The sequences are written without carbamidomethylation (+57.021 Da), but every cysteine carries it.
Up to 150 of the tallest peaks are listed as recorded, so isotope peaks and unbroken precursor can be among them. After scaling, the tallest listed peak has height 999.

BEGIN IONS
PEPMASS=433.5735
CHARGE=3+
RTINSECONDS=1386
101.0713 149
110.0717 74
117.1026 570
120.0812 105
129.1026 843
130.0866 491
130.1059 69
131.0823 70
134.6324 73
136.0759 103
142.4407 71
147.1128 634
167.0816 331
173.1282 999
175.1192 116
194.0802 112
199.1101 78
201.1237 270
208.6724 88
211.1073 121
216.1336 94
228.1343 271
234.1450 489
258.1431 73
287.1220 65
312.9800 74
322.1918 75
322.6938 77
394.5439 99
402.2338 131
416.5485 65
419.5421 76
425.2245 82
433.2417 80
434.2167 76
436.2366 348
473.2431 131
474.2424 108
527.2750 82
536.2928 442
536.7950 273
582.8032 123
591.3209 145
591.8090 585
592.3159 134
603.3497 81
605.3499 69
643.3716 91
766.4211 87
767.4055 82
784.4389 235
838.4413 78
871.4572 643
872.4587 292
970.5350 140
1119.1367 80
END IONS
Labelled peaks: 173.1282 TV-28 internal | 129.1026 y1-18 | 871.4572 y8 | 147.1128 y1 | 591.8090 y11-17^2 | 130.0866 y1-17 | 234.1450 y2 | 536.2928 y10^2 | 436.2366 y8^2 | 872.4587 y8 iso1 | 536.7950 y10^2 iso1 | 228.1343 b2 | 201.1237 TV internal | 784.4389 y7 | 101.0713 immonium Q | 591.3209 y11-18^2 | 970.5350 y9 | 592.3159 y11-17^2 iso1 | 402.2338 y4 | 211.1073 b2-17 | 216.1336 y2-18 | 766.4211 y7-18 | 767.4055 y7-17 | 130.1059 y1-18 iso1
Suggested sequence: VQTVSPREPASK
Estimated confidence: firm, 99%
Mods: none; Calculated monoisotopic mass: 1297.6990 Da; Bonds covered: 7 of 11; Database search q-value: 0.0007; Protein: Pleckstrin homology domain-containing family A member 1 (PLEKHA1, Q9HB21); Observed mass: 1297.699 Da; Residues whose order the peaks leave open: V1-Q2, P6-E8, P9-A10

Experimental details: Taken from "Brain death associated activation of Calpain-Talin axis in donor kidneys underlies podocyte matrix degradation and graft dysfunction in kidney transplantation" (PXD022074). Organism(s): Homo sapiens. Recorded for this sample: run type: fraction series; material: kidney cortex biopsy, pooled; fraction: gel slice 14. The protease here was trypsin. These spectra were measured on Q Exactive HF.